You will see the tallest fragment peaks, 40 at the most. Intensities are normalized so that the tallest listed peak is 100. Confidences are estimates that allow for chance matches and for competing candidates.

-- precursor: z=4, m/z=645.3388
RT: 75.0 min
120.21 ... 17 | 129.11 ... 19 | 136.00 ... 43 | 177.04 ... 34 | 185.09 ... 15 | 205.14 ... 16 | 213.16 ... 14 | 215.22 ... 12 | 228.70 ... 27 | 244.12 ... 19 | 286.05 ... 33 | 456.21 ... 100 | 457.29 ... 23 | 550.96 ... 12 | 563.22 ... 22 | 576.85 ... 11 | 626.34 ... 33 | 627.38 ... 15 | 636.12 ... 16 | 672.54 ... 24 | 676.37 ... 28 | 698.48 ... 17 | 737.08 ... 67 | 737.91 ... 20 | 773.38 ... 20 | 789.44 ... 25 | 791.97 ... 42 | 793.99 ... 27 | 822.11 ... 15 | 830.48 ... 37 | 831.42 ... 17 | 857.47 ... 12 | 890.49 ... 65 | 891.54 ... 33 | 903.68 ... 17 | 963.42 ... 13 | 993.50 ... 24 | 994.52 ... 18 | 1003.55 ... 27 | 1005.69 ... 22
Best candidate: KTREPFVLEENEIYGFGLPSPR 0.99
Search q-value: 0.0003 | Neutral mass: 2577.326 Da | Order not shown by the fragments: K1-E9, E10-N11, P19-R22
Labelled peaks:
120.21	Imm-F
136.00	Imm-Y
213.16	b2-NH3
228.70	y4++
456.21	y4
457.29	y4 iso1
550.96	b9++
626.34	y6
627.38	y6 iso1
672.54	b11++
737.08	b12++
773.38	y7
830.48	y8
831.42	y8 iso1
903.68	b15++
993.50	y9
994.52	y9 iso1
1005.69	b17++

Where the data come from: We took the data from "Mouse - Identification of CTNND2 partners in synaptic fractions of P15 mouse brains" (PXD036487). Sample source (organism): Mus musculus. Digestion was done with trypsin. Spectra were recorded on Orbitrap Fusion using HCD fragmentation. Fragments were measured at unit resolution, so match them within 0.5 m/z.